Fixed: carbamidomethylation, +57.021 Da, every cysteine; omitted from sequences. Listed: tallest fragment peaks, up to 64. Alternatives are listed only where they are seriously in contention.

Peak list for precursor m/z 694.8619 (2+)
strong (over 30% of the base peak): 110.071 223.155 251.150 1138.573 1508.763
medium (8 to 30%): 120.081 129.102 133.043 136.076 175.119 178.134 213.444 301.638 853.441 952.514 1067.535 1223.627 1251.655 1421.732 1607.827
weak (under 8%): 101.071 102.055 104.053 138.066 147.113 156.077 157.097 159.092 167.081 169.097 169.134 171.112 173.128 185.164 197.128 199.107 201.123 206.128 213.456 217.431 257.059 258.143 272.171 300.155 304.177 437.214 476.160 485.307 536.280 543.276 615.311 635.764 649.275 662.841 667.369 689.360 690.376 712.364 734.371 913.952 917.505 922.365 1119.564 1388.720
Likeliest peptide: HIADVYTALTER, very high
PTMs: none
Chemical formula: C61H97N17O20
Theoretical neutral mass: 1387.7096 Da
Share of listed intensity explained: 55%
Bonds covered: 7 of 11
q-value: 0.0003
Measured neutral mass: 1387.709 Da
Order not shown by the fragments: T7-E11
Matched peaks: {"Imm-E": 102.06, "Imm-H": 110.07, "Imm-Y": 136.08, "y1": 175.12, "a2": 223.16, "b2": 251.15, "int. IAD": 300.16, "b3-H2O": 304.18, "b4": 437.21, "b5": 536.28, "y6": 690.38, "y7": 853.44, "y8": 952.51, "y9": 1067.54, "y10": 1138.57, "y11": 1251.66, "p": 1388.72}

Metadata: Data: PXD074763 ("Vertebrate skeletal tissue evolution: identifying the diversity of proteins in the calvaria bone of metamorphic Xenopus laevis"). Species: Xenopus laevis. Stage NF60 calvaria cleaned with collagenase/trypsin and dried, chondroitinase-treated, then extracted sequentially with 4 M guanidine (E1) and 0.5 M EDTA (E2). SP3 cleanup and trypsin digestion, reversed-phase nanoLC on UltiMate 3000 with Q Exactive HF-X, HCD. Sample details: material: calvaria bone (frontoparietal); time: stage NF60 (metamorphic tadpole). The peptides result from digestion with trypsin. The data come from Q Exactive HF-X. Charge deconvolution was applied to those fragments whose charge was readable.